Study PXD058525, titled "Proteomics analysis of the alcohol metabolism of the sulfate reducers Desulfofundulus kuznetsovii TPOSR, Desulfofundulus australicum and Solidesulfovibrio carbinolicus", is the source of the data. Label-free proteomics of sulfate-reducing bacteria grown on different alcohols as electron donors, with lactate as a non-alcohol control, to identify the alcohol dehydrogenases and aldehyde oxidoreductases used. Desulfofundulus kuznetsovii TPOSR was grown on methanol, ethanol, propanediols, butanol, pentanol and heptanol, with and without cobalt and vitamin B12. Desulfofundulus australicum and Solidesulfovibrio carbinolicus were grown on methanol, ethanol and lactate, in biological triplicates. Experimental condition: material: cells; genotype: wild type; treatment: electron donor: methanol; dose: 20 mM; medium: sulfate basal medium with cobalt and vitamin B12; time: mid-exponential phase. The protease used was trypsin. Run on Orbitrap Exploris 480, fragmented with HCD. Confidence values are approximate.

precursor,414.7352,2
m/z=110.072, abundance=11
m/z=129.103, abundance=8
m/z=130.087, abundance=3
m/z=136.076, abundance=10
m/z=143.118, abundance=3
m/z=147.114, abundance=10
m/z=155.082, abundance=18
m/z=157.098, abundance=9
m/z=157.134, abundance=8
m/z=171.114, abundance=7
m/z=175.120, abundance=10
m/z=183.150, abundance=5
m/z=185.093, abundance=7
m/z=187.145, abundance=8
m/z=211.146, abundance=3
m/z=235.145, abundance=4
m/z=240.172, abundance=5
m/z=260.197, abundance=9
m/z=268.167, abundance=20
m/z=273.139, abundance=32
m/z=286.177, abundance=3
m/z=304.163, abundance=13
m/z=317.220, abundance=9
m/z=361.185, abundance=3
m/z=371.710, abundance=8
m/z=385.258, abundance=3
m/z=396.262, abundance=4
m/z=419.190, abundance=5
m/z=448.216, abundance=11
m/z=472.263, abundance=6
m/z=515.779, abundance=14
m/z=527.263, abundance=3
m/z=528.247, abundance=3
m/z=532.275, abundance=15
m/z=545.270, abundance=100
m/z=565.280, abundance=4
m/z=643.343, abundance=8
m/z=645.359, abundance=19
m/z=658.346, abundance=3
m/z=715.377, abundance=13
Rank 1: LGIPSGER
Probability correct: 0.99
Molecular formula: C35H61N11O12
Error: +6.9 ppm
Share of listed intensity explained: 55%
Bonds covered: 7 of 7
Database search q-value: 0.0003
Protein match: Cytidine deaminase (C3Y92_17595, A0A4P6HU03)
Residues: 64-71
Measured neutral mass: 827.456 Da
Order taken from the database: none
Fragment ions:
m/z=110.072, abundance=11, annotation=n/a
m/z=129.103, abundance=8, annotation=n/a
m/z=130.087, abundance=3, annotation=n/a
m/z=136.076, abundance=10, annotation=n/a
m/z=143.118, abundance=3, annotation=a2
m/z=147.114, abundance=10, annotation=n/a
m/z=155.082, abundance=18, annotation=n/a
m/z=157.098, abundance=9, annotation=int PS-CO
m/z=157.134, abundance=8, annotation=n/a
m/z=171.114, abundance=7, annotation=b2
m/z=175.120, abundance=10, annotation=y1
m/z=183.150, abundance=5, annotation=int IP-CO
m/z=185.093, abundance=7, annotation=int PS
m/z=187.145, abundance=8, annotation=n/a
m/z=211.146, abundance=3, annotation=int IP
m/z=235.145, abundance=4, annotation=n/a
m/z=240.172, abundance=5, annotation=n/a
m/z=260.197, abundance=9, annotation=n/a
m/z=268.167, abundance=20, annotation=int GIP
m/z=273.139, abundance=32, annotation=y5²⁺
m/z=286.177, abundance=3, annotation=n/a
m/z=304.163, abundance=13, annotation=y2
m/z=317.220, abundance=9, annotation=n/a
m/z=361.185, abundance=3, annotation=y3
m/z=371.710, abundance=8, annotation=n/a
m/z=385.258, abundance=3, annotation=n/a
m/z=396.262, abundance=4, annotation=n/a
m/z=419.190, abundance=5, annotation=n/a
m/z=448.216, abundance=11, annotation=y4
m/z=472.263, abundance=6, annotation=n/a
m/z=515.779, abundance=14, annotation=n/a
m/z=527.263, abundance=3, annotation=y5-H2O
m/z=528.247, abundance=3, annotation=y5-NH3
m/z=532.275, abundance=15, annotation=n/a
m/z=545.270, abundance=100, annotation=y5
m/z=565.280, abundance=4, annotation=n/a
m/z=643.343, abundance=8, annotation=n/a
m/z=645.359, abundance=19, annotation=n/a
m/z=658.346, abundance=3, annotation=n/a
m/z=715.377, abundance=13, annotation=y7